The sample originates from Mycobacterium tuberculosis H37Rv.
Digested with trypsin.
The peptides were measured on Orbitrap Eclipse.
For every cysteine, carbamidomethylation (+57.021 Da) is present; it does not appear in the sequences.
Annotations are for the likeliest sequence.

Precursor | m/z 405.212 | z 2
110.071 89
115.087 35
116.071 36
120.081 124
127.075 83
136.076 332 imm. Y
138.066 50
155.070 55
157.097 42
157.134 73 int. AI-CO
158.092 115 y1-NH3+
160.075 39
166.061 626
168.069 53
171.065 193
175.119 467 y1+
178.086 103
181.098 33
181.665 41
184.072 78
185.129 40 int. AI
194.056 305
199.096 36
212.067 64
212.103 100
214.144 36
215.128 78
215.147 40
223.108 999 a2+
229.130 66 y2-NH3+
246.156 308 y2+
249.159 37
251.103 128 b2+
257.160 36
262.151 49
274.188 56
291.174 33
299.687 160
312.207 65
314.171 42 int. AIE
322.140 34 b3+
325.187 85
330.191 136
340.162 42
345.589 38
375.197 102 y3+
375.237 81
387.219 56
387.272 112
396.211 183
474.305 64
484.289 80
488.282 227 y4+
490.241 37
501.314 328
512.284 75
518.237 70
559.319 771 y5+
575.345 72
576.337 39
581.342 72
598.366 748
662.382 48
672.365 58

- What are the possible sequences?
  SYAIEAR (0.99)

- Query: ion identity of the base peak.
  m/z 223.108 represents a2+, namely the first 2 residues (SY), charge 1+, minus CO.